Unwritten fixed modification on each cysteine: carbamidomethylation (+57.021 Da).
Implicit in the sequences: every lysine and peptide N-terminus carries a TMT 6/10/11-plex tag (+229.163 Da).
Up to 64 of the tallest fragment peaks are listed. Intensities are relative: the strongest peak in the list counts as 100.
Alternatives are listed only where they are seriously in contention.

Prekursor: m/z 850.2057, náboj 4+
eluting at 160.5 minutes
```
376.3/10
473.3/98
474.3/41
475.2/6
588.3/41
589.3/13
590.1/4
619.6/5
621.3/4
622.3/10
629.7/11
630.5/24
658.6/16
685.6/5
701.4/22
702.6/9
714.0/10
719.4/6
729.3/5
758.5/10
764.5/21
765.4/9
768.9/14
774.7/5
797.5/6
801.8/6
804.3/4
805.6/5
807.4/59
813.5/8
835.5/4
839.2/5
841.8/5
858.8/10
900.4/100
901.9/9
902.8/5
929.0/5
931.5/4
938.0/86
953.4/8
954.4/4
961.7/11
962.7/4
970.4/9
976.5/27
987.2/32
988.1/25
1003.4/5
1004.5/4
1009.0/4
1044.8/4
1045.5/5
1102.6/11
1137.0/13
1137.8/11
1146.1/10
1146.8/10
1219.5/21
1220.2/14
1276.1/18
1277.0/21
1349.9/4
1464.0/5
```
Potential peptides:
- VIDSLMDVRPATSTSAVDDSFLFLDPK, probability 99%
Molecular formula: C146[13C]8H247N33[15N]2O48S; Precursor error: +1.3 ppm; Bond coverage: 15 of 26; Source protein: Sec1-like protein (PAPYR_4710, A0ABQ8UJK4); Organism: Paratrimastix pyriformis; Observed mass: 3396.794 Da; Order taken from the database: V1-D7, R9-A11, A16-V17, D19-F21
Identified fragments:
ion	m/z
y1	376.3
y2	473.3
y3	588.3
y4	701.4
y6	961.7
y13++	841.8
b7	1003.4
b8	1102.6
b11++	714.0
b12++	764.5
b13++	807.4
b14++	858.8
b15++	901.9
b17++	987.2
b18++	1044.8
b21++	1219.5
b22++	1276.1
y2 isotope	474.3
y3 isotope	589.3
y4 isotope	702.6
y6 isotope	962.7

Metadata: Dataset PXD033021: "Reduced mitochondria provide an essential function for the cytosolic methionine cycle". The sample was sourced from Paratrimastix pyriformis. The sample: material: cells; tmt channels: differential centrifugation subcellular fractions (LOPIT). The digest was prepared with trypsin. Fragmentation was carried out by CID, with Orbitrap Fusion as the instrument. MS2 resolution: low (0.5 m/z tolerance).